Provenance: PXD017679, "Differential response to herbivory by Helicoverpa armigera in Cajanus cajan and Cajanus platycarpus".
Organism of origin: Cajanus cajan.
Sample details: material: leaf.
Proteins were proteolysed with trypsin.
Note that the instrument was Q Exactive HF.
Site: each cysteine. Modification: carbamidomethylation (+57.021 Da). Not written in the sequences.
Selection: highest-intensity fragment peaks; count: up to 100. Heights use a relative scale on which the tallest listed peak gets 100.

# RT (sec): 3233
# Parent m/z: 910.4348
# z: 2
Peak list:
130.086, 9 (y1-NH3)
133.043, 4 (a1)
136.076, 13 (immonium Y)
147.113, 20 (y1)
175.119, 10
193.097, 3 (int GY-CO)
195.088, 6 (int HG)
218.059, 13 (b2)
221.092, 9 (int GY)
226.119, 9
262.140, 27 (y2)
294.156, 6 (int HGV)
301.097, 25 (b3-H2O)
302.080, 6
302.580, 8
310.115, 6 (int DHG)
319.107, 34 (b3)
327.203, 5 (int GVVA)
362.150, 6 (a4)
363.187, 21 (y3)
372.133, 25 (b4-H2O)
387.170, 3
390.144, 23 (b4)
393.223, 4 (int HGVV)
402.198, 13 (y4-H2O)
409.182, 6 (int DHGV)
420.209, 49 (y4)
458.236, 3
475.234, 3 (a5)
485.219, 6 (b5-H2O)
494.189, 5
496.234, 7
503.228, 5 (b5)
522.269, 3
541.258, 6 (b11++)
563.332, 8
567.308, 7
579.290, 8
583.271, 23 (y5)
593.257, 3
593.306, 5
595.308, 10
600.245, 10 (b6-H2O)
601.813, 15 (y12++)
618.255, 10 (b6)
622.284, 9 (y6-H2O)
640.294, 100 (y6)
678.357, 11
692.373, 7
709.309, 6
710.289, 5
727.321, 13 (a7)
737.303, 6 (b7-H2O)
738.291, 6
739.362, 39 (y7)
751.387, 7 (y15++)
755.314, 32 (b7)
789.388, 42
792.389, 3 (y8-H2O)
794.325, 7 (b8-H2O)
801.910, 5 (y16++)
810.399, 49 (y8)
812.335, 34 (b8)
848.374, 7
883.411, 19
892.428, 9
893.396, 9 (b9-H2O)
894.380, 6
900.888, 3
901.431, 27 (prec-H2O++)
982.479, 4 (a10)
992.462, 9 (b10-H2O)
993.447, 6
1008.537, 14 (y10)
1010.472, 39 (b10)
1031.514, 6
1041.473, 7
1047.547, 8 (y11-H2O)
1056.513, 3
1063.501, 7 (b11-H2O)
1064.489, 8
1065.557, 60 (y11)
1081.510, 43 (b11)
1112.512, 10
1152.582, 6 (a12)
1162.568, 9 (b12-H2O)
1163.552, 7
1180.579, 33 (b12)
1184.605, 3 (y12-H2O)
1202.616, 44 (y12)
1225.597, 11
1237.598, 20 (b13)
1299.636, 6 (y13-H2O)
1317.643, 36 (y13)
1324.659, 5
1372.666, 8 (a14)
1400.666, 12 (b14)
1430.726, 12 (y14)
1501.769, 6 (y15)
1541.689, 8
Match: CGTALDHGVVAVGYGTDK
Confidence: 99%
PTMs: only the fixed ones | Theoretical neutral mass: 1818.8570 Da | Precursor error: -1.1 ppm | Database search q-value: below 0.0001 | Protein match: Cysteine proteinase RD21a (KK1_030013, A0A151S0H6) | Species: Cajanus cajan | Precursor neutral mass: 1818.855 Da